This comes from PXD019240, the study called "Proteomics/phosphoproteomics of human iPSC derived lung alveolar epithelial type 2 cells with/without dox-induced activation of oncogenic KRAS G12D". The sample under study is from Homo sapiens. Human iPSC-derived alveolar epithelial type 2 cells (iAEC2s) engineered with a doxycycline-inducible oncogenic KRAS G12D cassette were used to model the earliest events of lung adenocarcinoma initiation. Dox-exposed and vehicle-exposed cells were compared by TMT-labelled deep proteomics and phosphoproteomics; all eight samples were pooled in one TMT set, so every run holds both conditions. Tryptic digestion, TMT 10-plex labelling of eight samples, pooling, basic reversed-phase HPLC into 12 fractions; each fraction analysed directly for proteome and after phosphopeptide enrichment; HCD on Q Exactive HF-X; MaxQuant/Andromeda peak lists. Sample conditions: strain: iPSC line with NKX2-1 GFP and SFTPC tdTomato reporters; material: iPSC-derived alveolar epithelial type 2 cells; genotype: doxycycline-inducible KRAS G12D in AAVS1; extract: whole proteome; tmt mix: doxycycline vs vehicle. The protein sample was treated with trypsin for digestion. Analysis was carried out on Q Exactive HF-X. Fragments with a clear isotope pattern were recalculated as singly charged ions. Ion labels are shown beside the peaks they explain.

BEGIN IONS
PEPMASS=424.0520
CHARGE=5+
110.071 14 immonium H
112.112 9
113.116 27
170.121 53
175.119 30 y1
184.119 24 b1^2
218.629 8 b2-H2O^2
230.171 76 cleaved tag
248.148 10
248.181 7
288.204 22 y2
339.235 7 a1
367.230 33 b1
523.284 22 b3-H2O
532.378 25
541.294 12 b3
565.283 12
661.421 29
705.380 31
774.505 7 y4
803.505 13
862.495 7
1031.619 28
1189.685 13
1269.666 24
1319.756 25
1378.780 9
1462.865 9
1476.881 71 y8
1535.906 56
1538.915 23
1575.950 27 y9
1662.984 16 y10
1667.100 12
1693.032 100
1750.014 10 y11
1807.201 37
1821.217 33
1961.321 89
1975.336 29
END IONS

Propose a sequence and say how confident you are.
{"(+229.16)-HSSVSK(+229.16)EEK(+229.16)ELR": 0.99}

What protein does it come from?
Gamma-tubulin complex component 6 (TUBGCP6, Q96RT7), residues 653 to 664.

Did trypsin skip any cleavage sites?
2 skipped, after K6 and K9.

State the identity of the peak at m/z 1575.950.
The peak at m/z 1575.950 comes from y9, that is, the last 9 residues (VSKEEKELR), charge 1+.

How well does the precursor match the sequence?
The m/z should be 424.0524 in theory, so the error is -1.0 ppm.